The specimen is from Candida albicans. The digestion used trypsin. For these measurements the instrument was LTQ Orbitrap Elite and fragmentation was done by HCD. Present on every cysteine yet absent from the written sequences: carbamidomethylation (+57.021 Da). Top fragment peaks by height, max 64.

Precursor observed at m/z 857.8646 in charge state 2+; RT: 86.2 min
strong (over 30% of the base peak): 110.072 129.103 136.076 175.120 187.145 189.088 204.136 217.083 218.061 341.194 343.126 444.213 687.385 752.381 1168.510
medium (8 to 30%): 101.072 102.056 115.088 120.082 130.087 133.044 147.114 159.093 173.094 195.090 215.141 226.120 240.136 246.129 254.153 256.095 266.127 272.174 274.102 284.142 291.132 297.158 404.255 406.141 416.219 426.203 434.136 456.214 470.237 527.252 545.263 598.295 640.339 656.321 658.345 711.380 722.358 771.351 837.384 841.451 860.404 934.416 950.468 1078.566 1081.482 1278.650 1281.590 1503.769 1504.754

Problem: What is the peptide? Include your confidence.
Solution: SEGCISFYDWEHGK, 99%

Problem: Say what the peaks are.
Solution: y(1) 147.114 | y(2) 204.136 | y(3) 341.194 | y(4) 470.237 | y(5) 656.321 | y(6) 771.351 | y(7) 934.416 | y(8) 1081.482 | y(9) 1168.510 | y(10) 1281.590 | b(2) 217.083 | b(3) 274.102 | b(4) 434.136 | y(1)-H2O 129.103 | y(1)-NH3 130.087 | b(3)-H2O 256.095 | a(2) 189.088 | a(4) 406.141 | int(HG) 195.090 | int(GC) 218.061 | E immonium 102.056 | H immonium 110.072 | F immonium 120.082 | C(cam) immonium 133.044 | Y immonium 136.076 | W immonium 159.093

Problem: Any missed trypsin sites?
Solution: No missed cleavages.

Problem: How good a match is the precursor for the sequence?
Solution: Compared with the calculated m/z (857.8619), the error amounts to +3.1 ppm.

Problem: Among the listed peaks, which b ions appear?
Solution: b2, b3 and b4.

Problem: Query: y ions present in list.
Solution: y1, y2, y3, y4, y5, y6, y7, y8, y9 and y10.